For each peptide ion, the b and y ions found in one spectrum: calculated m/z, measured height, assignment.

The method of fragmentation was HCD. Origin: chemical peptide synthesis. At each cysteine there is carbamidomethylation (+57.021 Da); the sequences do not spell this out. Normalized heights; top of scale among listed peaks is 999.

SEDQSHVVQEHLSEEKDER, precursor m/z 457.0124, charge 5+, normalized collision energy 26
(175.119 203) y1
(217.082 847) b2
(274.145 152) y4++
(304.162 914) y2
(332.109 51) b3
(338.667 559) y5++
(381.519 237) y9+++
(419.188 728) y3
(446.704 288) y7++
(500.243 85) y12+++
(503.246 356) y8++
(533.265 220) y13+++
(547.283 186) y4
(571.775 423) y9++
(578.952 525) y14+++
(607.962 999) y15+++
(636.297 356) y10++
(688.991 152) y17+++
(695.323 288) b12++
(700.326 288) y11++
(749.860 254) y12++
(799.394 237) y13++
(892.401 169) y7

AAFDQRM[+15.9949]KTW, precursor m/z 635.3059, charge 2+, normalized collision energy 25
(143.081 70) b2
(205.097 70) y1
(290.150 60) b3
(306.145 300) y2
(405.177 110) b4
(433.221 130) y6++
(434.240 40) y3
(482.737 180) b8++
(490.735 100) y7++
(533.261 999) b9++
(564.269 400) y8++
(581.275 20) y4
(599.787 110) y9++
(689.337 50) b6
(737.376 40) y5
(836.372 50) b7
(865.435 140) y6
(964.467 300) b8
(980.462 130) y7
(1065.515 40) b9
(1127.530 70) y8

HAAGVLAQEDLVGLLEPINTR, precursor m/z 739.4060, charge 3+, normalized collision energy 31
(175.119 40) y1
(209.103 40) b2
(275.161 20) b6++
(276.167 30) y2
(280.140 20) b3
(300.677 70) y5++
(310.679 120) b7++
(337.162 10) b4
(374.709 80) b8++
(390.210 50) y3
(436.230 180) b5
(439.230 80) b9++
(496.743 170) b10++
(503.294 30) y4
(549.314 350) b6
(553.285 140) b11++
(600.346 999) y5
(602.820 70) b12++
(620.352 250) b7
(631.330 100) b13++
(687.872 10) b14++
(729.389 579) y6
(748.410 170) b8
(842.473 519) y7
(877.453 60) b9
(955.557 120) y8
(992.480 559) b10
(1012.579 759) y9
(1105.564 270) b11
(1111.647 140) y10
(1204.632 70) b12
(1224.731 20) y11
(1261.654 230) b13
(1339.758 10) y12
(1374.738 50) b14

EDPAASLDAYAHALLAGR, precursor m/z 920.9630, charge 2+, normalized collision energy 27
(175.119 20) y1
(232.140 70) y2
(245.077 40) b2
(303.178 100) y3
(342.130 30) b3
(413.167 70) b4
(416.262 80) y4
(484.204 170) b5
(521.793 10) y10++
(529.346 70) y5
(571.236 80) b6
(579.307 10) y11++
(600.383 90) y6
(635.849 20) y12++
(679.365 80) y13++
(684.320 40) b7
(714.883 90) y14++
(737.442 170) y7
(750.402 20) y15++
(798.928 999) y16++
(808.479 160) y8
(856.442 40) y17++
(870.384 50) b9
(971.542 170) y9
(1033.447 30) b10
(1042.579 150) y10
(1104.484 20) b11
(1157.606 240) y11
(1241.543 20) b12
(1270.690 120) y12
(1312.580 30) b13
(1357.722 220) y13
(1425.664 30) b14
(1428.759 90) y14
(1499.797 30) y15
(1538.749 20) b15

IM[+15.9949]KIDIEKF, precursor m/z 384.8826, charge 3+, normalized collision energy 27
(166.086 260) y1
(195.114 20) b3++
(261.127 90) b2
(268.658 30) y4++
(294.181 330) y2
(309.170 90) b5++
(389.222 150) b3
(423.224 210) y3
(446.761 270) y7++
(520.278 999) y8++
(536.308 160) y4
(617.333 220) b5
(651.335 230) y5
(764.419 240) y6
(859.459 10) b7
(892.514 50) y7

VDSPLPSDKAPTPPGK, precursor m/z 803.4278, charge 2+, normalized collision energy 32
(147.113 30) y1
(204.134 30) y2
(215.103 120) b2
(301.187 170) y3
(302.135 120) b3
(398.240 939) y4
(399.187 120) b4
(512.271 110) b5
(547.796 509) y11++
(596.340 190) y6
(604.338 70) y12++
(609.324 10) b6
(652.864 220) y13++
(667.377 110) y7
(696.380 320) y14++
(753.894 60) y15++
(795.472 100) y8
(811.383 20) b8
(910.499 40) y9
(939.478 10) b9
(997.531 80) y10
(1010.515 90) b10
(1094.584 999) y11
(1207.668 70) y12
(1208.616 210) b12
(1304.721 70) y13
(1391.753 10) y14